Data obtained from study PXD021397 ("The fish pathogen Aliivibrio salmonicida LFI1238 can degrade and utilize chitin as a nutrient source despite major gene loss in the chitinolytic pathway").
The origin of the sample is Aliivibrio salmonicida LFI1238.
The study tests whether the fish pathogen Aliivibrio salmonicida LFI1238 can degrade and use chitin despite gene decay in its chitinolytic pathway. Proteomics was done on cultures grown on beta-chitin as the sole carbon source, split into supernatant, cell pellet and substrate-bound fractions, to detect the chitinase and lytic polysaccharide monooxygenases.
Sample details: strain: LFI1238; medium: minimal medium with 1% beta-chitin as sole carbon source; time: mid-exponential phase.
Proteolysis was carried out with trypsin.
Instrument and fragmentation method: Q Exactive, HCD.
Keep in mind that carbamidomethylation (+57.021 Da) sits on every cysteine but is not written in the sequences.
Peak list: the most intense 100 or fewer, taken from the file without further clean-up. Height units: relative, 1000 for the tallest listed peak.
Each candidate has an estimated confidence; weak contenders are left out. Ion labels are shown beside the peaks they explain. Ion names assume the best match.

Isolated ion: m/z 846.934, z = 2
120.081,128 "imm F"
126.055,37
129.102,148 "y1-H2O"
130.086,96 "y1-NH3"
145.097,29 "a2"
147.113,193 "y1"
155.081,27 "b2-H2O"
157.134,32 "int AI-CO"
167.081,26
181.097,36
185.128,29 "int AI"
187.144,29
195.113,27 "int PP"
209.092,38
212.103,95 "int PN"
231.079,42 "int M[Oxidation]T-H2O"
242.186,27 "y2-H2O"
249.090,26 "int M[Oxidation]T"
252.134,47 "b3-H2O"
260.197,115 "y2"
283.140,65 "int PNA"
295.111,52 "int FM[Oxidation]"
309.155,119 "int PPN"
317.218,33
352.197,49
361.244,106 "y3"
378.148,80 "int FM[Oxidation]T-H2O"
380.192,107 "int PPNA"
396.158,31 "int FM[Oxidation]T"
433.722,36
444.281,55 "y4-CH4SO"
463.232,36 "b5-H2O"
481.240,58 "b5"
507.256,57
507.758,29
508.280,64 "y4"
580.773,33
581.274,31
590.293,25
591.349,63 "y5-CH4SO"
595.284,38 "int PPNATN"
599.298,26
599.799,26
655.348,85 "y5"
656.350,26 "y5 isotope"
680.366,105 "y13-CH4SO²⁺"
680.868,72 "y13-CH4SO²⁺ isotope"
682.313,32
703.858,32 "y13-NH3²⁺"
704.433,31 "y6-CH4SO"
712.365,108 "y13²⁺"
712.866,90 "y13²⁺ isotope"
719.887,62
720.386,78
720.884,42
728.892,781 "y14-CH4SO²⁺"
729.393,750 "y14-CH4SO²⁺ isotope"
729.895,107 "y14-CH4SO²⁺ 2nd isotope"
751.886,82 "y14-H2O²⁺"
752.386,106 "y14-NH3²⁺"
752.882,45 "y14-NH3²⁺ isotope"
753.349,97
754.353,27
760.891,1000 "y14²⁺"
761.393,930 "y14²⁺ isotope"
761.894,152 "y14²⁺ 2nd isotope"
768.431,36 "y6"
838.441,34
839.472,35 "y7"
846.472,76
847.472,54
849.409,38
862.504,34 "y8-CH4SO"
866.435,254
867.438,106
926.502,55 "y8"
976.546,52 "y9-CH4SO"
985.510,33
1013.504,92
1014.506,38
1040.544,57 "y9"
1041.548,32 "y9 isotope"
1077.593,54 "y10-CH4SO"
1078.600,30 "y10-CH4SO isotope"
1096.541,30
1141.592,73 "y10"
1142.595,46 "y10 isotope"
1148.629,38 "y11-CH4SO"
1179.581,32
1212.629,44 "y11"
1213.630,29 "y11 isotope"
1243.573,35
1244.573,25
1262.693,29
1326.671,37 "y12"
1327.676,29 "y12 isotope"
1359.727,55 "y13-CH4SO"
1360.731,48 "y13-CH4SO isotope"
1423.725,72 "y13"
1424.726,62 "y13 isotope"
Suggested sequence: ATPPNATNSAIFM[Oxidation]TIK [very strong, 99%]
Molecular formula: C74H121N19O24S
Share of listed intensity explained: 81%
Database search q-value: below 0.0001
Source protein: Exported protein (VSAL_II0797, B6ES66)
Residues: 32-47
Taxon: Aliivibrio salmonicida